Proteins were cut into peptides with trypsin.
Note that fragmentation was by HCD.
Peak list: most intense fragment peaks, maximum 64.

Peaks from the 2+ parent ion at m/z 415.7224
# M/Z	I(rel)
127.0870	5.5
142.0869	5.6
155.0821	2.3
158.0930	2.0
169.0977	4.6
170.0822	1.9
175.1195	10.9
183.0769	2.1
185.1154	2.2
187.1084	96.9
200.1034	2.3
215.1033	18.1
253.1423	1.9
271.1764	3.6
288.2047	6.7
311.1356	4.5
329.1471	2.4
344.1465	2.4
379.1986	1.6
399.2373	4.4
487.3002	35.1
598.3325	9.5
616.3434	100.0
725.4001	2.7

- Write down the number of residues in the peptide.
  A total of 7 residues.

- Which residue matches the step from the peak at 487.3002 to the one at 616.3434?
  The gap is 129.0432, which matches glutamate (E), residue mass 129.0426.

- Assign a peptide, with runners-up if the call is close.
  - DVEAQLR: very likely

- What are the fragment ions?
  y1 (175.12); y2 (288.20); y4 (487.30); y5 (616.34); b2 (215.10); b3 (344.15); y1-NH3 (158.09); y2-NH3 (271.18); y3-NH3 (399.24); y5-H2O (598.33); a2 (187.11); internal AQ (200.10); internal EAQ-H2O (311.14); internal EAQ (329.15)

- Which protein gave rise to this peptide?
  Baculoviral IAP repeat-containing protein 7 (BIRC7, Q96CA5), residues 238 to 244.

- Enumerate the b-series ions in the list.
  b2 and b3.